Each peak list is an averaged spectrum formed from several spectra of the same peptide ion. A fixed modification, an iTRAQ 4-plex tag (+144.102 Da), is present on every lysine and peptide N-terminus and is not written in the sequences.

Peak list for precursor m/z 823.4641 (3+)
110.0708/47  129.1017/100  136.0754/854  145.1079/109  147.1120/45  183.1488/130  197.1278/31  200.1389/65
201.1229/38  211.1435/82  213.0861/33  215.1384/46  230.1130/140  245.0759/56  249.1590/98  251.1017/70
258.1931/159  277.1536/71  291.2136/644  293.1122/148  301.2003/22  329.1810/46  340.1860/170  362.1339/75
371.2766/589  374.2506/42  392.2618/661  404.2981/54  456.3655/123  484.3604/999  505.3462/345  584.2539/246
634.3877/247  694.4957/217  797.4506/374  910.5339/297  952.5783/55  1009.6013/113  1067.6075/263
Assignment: LIIPIEEDYTQVLYEITK
Match confidence: confident, 99%
Lower-ranked matches: none
Elemental formula: C110[13C]6H186N22[15N]2O34 | Monoisotopic mass: 2467.3705 Da | Bonds covered: 13 of 17
Identified fragments: {"484.3604": "b(3)", "136.0754": "Y immonium", "392.2618": "y(2)", "291.2136": "y(1)", "371.2766": "b(2)", "797.4506": "y(5)", "505.3462": "y(3)", "910.5339": "y(6)", "1067.6075": "b(8)", "634.3877": "y(4)", "584.2539": "int(PIEED)", "694.4957": "b(5)", "340.1860": "int(PIE)", "258.1931": "b(1)", "293.1122": "int(YE)", "230.1130": "int(TQ)", "183.1488": "int(IP-CO)", "456.3655": "a(3)", "1009.6013": "y(7)", "145.1079": "tag ion", "249.1590": "int(LY-CO)", "211.1435": "int(IP)", "277.1536": "int(LY)", "245.0759": "int(ED)", "952.5783": "b(7)", "215.1384": "int(IT)", "329.1810": "int(TQV)", "374.2506": "y(2)-H2O", "197.1278": "int(IT-H2O)"}

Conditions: The material is from Plasmodium falciparum. Fragmentation: HCD.